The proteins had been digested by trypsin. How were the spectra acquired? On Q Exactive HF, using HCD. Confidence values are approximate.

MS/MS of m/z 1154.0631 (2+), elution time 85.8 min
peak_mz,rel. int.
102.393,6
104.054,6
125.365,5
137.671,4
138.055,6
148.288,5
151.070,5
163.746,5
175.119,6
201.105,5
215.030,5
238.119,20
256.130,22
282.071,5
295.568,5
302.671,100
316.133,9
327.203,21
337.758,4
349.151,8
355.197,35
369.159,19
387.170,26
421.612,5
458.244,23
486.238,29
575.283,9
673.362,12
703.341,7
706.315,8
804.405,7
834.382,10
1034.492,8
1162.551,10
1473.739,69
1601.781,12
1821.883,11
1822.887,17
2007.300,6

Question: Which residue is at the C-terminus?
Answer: Arginine, i.e. R.

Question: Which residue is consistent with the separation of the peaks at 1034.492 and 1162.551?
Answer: The distance between the peaks is 128.059, which fits the residue mass of glutamine (Q), 128.059.

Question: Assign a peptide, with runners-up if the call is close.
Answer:
* MPSAVGYQPTLQTEMGALQER	confident

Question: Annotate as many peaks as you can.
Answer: {"175.119": "y1", "673.362": "y6", "804.405": "y7", "1034.492": "y9", "1162.551": "y10", "1473.739": "y13", "1821.883": "y16", "316.133": "b3", "387.170": "b4", "486.238": "b5", "834.382": "b8", "369.159": "b4-18", "201.105": "a2", "458.244": "a5", "238.119": "internal PSA-18", "256.130": "internal PSA", "349.151": "internal GYQ", "355.197": "internal PSAV", "575.283": "internal PSAVGY", "104.054": "imm. M", "1822.887": "y16 M+1"}

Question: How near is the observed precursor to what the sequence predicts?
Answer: Using the theoretical m/z of 1154.0590, one obtains an error of +3.5 ppm.

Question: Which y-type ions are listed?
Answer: y1, y6, y7, y9, y10, y13 and y16.

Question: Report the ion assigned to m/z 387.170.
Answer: The ion b4 gives the peak at m/z 387.170; it corresponds to the first 4 residues (MPSA), charge 1+.

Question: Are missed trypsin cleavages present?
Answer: No missed cleavages.